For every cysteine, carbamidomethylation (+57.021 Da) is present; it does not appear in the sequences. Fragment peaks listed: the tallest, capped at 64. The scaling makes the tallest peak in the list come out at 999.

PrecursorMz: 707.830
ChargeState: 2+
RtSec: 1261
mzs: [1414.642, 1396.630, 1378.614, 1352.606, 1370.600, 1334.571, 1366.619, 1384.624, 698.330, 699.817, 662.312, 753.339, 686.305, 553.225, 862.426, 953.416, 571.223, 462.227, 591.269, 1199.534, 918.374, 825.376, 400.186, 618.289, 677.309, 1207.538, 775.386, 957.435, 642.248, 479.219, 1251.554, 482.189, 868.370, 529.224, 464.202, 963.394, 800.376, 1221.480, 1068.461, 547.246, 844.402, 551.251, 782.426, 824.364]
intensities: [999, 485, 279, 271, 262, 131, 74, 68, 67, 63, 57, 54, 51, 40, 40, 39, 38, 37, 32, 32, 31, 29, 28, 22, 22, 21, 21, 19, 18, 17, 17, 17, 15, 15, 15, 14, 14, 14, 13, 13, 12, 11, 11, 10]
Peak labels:
  462.23 y4
  482.19 b4
  553.23 b5
  591.27 y5
  662.31 y6
  753.34 b7
  775.39 y7
  824.36 b8
  844.40 y8-18
  862.43 y8
  953.42 b9
  1068.46 y10-18
  1199.53 y11
  1414.64 precursor
Sequences that fit:
  QSLEASLAETEGR with an aluminium ion in place of three protons (+23.958 Da); the site is not settled (0.40)

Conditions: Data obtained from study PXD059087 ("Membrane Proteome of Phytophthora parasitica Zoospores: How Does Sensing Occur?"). Organism(s): Phytophthora nicotianae. The enzyme used for digestion was trypsin. Tandem mass spectra were obtained on timsTOF Pro.